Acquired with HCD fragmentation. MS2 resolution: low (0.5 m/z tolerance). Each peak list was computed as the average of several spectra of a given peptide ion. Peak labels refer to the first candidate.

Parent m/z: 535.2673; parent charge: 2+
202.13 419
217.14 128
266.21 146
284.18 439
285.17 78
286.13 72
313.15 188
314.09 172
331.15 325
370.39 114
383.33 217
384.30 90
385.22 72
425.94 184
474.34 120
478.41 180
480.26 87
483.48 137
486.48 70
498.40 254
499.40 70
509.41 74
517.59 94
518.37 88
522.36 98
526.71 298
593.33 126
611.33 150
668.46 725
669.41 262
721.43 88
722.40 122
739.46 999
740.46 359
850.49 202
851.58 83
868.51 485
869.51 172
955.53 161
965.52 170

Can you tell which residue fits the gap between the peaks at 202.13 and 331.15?
The interval measures 129.02 and matches glutamate (E), residue mass 129.04.

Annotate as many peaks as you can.
284.18 = y2 +HK, 383.33 = y3 +V, 498.40 = y4 +D, 611.33 = y5 +I, 668.46 = y6 +G, 739.46 = y7 +A, 370.39 = y7++, 868.51 = y8 +E, 955.53 = y9 +S, 478.41 = y9++, 202.13 = b2 +NS, 331.15 = b3 +E, 266.21 = y2-H2O, 480.26 = y4-H2O, 721.43 = y7-H2O, 722.40 = y7-NH3, 850.49 = y8-H2O, 425.94 = y8-H2O++, 313.15 = b3-H2O, 499.40 = y4 13C, 669.41 = y6 13C, 740.46 = y7 13C, 851.58 = y8-H2O 13C, 869.51 = y8 13C

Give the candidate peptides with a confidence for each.
NSEAGIDVHK
Match probability: 0.99

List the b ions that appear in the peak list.
b2 and b3.

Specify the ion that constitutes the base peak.
The ion y7 gives the peak at m/z 739.46; it corresponds to the last 7 residues (AGIDVHK), charge 1+.

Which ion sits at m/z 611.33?
m/z 611.33 is assigned as y5, that is, the last 5 residues (IDVHK), charge 1+.

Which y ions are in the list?
y2, y3, y4, y5, y6, y7, y8 and y9.